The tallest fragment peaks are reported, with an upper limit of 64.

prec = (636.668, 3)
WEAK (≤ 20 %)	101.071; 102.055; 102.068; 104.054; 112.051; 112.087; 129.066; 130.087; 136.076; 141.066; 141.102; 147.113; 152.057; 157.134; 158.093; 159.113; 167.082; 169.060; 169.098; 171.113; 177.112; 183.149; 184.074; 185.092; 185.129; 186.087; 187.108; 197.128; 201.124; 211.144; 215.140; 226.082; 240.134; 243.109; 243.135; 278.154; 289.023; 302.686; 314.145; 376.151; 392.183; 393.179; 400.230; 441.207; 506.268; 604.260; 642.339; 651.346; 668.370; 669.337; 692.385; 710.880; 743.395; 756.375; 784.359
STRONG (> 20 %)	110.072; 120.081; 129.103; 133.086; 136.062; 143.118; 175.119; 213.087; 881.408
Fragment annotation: y1 +K 147.113, y2 +M 278.154, y3 +D 393.179, y4 +L 506.268, y5 +Y 669.337, y6 +D 784.359, y7 +P 881.408, y7++ 441.207, b2 +GI 171.113, b7 668.370, y1-H2O 129.103, y1-NH3 130.087, y3-NH3 376.151, b7-NH3 651.346, a2 143.118, internal NQA 314.145, internal DYL 392.183, internal PDYLD 604.260, Q immonium 101.071, M immonium 104.054, F immonium 120.081, Y immonium 136.076
Assignment: GINQALALFVPDYLDMK
P(correct): 0.99
Next best: n/a
Modifications: none | Monoisotopic mass: 1906.9863 Da | Explained intensity: 45% | Bonds covered: 9 of 16 | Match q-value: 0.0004 | Protein: Regulatory protein suaprga1 (NCU06086, Q7S486) | Position in protein: 239-255 | Taxon: Neurospora crassa | Precursor neutral mass: 1906.982 Da | Order taken from the database: G1-I2, N3-A7, L8-V10

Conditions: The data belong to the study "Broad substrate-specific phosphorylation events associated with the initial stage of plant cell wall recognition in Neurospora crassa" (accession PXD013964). The sample analysed here came from Neurospora crassa. Sample details: strain: FGSC 2489; genotype: wild type; medium: Vogel's salts, pre-grown on 2% sucrose; treatment: glucomannodextrins; dose: 2 mM; time: 2 minute; extract: IMAC phosphopeptide enrichment. Enzyme: trypsin. Analysis was carried out on Q Exactive.